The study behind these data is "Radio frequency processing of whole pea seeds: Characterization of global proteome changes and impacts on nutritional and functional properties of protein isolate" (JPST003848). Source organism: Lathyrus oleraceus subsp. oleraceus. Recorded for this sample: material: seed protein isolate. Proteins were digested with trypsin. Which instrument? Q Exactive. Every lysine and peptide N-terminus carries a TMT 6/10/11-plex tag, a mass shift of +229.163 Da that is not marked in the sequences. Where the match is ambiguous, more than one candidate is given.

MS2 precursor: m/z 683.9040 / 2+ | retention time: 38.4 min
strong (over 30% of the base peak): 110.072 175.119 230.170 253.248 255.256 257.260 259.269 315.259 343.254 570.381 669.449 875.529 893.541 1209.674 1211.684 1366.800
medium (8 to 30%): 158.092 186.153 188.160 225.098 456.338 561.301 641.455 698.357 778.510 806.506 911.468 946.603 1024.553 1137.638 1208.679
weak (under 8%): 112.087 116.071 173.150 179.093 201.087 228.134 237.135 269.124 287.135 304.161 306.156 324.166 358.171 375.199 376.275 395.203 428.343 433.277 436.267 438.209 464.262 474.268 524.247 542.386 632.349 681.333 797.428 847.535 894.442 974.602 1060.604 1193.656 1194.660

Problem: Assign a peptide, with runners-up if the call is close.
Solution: LLNVHSVAER (confident)

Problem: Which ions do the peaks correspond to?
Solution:
imm. H: 110.072
imm. R-NH3: 112.087
y1-NH3: 158.092
y1: 175.119
int(AE): 201.087
int(HS): 225.098
int(LN): 228.134
cleaved tag: 230.170
int(VH): 237.135
y2-NH3: 287.135
y2: 304.161
int(VHS-H2O): 306.156
a1: 315.259
int(VHS): 324.166
b1: 343.254
y3-NH3: 358.171
y3: 375.199
int(HSVA): 395.203
a2: 428.343
int(NVHS): 438.209
b2: 456.338
int(LNVH): 464.262
y4: 474.268
a3: 542.386
y5: 561.301
b3: 570.381
a4: 641.455
b4: 669.449
y6-NH3: 681.333
y6: 698.357
a5: 778.510
y7: 797.428
b5: 806.506
b6-H2O: 875.529
b6: 893.541
y8-NH3: 894.442
y8: 911.468
b7-H2O: 974.602
y9: 1024.553
parent: 1366.800

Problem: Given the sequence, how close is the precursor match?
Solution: Theoretical m/z 683.9038; mass error +0.2 ppm.

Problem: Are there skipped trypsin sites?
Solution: None were missed.

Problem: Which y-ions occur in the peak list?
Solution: y1, y2, y3, y4, y5, y6, y7, y8 and y9.

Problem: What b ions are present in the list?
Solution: b1, b2, b3, b4, b5 and b6.